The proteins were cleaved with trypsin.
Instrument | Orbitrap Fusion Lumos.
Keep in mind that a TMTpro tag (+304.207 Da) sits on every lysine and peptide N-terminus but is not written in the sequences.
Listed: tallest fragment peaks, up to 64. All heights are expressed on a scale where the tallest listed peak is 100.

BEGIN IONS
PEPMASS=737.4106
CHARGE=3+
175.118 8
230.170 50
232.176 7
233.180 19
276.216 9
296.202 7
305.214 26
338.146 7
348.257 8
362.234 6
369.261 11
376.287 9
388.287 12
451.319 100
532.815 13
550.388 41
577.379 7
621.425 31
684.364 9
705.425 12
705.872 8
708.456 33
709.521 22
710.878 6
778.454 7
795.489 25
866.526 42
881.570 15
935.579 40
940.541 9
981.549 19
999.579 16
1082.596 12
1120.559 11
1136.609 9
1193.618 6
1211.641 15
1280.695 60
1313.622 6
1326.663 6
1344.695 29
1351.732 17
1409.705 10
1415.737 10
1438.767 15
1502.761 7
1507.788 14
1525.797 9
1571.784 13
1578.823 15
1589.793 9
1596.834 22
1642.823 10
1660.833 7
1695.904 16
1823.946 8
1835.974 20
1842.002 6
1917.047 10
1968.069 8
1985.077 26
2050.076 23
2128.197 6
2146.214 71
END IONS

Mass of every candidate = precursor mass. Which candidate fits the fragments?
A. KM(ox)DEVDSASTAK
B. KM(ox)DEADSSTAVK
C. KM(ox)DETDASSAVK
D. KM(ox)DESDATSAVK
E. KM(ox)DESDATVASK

C
In terms of matched b and y ions, the counts are 6 for A, 10 for B, 17 for C, 12 for D and 8 for E.

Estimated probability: 99%
Matched peaks:
305.214: cleaved tag
369.261: b1 2+
451.319: y1
550.388: y2
621.425: y3
708.456: y4
709.521: a1
778.454: y5-NH3
795.489: y5
866.526: y6
935.579: b3-CH4SO
981.549: y7
999.579: b3
1082.596: y8
1211.641: y9
1280.695: b6-CH4SO
1326.663: y10
1344.695: b6
1351.732: b7-CH4SO
1409.705: y11-CH4SO
1415.737: b7
1438.767: b8-CH4SO
1502.761: b8
1525.797: b9-CH4SO
1571.784: b9-H2O
1589.793: b9
1596.834: b10-CH4SO
1642.823: b10-H2O
1660.833: b10
1695.904: b11-CH4SO